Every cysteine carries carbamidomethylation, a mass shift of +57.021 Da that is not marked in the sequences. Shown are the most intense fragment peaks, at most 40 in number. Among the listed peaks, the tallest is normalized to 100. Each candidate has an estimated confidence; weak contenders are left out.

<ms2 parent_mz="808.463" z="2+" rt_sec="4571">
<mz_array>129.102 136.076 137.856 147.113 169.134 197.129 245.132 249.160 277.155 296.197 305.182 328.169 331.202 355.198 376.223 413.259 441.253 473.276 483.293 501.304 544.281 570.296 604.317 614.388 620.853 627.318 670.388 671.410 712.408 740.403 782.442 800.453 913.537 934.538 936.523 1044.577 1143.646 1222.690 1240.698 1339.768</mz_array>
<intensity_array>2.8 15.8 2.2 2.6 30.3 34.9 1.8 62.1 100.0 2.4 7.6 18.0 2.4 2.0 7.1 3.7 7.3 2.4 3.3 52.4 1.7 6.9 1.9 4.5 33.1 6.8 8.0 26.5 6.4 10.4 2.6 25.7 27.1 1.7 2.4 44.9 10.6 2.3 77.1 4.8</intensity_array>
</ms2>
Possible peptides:
- YLVPVMLEGLPVGTK: near certain
Modified residues: none
Calculated monoisotopic mass: 1614.9055 Da
Intensity explained: 95%
Bonds covered: 11 of 14
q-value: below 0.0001
Source protein: Large ribosomal subunit protein bL25 (rplY, A0AA86AL29)
Position in protein: 98-112
Species: Sulfurospirillum multivorans
Peak labels: 147.113 y1, 305.182 y3, 501.304 y5, 614.388 y6, 671.410 y7, 800.453 y8, 913.537 y9, 1044.577 y10, 1143.646 y11, 1240.698 y12, 620.853 y12(2+), 1339.768 y13, 670.388 y13(2+), 277.155 b2, 376.223 b3, 473.276 b4, 129.102 y1-18, 483.293 y5-18, 782.442 y8-18, 1222.690 y12-18, 249.160 a2, 169.134 internal VP-28, 197.129 internal VP, 245.132 internal ML, 296.197 internal VPV, 328.169 internal PVM, 355.198 internal PVGT, 441.253 internal PVML, 570.296 internal PVMLE, 627.318 internal PVMLEG, 136.076 immonium Y

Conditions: Species listed for the study: Sulfurospirillum multivorans and Sulfurospirillum cavolei NBRC 109482. The sample: material: cells; extract: crude extract, short SDS gel cleanup. Digestion of the proteins employed trypsin. Spectra from Orbitrap Fusion, fragmentation method HCD.